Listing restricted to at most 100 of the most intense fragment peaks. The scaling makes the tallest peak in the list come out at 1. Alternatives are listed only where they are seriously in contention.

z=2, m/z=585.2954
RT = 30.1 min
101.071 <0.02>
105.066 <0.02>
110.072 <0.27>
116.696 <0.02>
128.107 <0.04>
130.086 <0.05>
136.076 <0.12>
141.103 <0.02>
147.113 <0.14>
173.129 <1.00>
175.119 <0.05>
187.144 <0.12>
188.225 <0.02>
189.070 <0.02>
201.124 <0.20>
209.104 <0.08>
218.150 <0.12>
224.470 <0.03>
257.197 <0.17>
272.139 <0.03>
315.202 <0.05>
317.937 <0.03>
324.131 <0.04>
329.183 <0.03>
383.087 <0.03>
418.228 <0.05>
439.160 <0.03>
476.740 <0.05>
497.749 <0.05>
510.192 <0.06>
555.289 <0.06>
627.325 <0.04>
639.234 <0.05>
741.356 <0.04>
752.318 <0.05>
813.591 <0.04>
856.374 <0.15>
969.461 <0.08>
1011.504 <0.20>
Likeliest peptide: SIIDDAHAEAK
Confidence: 0.99
Theoretical neutral mass: 1168.5724 Da | Mass error: +3.3 ppm | Share of listed intensity explained: 64% | From protein: V-type ATP synthase subunit E (atpE, A0A0B7GQ60)
Annotation: 110.072 Imm-H | 130.086 y1-NH3 | 147.113 y1 | 173.129 a2 | 201.124 b2 | 209.104 int. AH | 218.150 y2 | 324.131 int. DAH | 329.183 y3-H2O | 418.228 y4 | 439.160 int. DDAH | 555.289 y5 | 741.356 y7 | 856.374 y8 | 969.461 y9

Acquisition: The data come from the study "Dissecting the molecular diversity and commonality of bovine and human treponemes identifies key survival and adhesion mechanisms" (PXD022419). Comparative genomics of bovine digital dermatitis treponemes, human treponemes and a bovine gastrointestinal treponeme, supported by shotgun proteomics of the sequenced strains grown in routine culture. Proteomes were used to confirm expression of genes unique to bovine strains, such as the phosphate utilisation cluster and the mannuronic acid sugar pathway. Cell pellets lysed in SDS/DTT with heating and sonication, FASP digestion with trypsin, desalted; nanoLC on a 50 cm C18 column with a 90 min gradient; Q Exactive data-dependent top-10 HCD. Conditions of this sample: material: cell pellet. The digesting enzyme was trypsin. The peptides were measured on Q Exactive.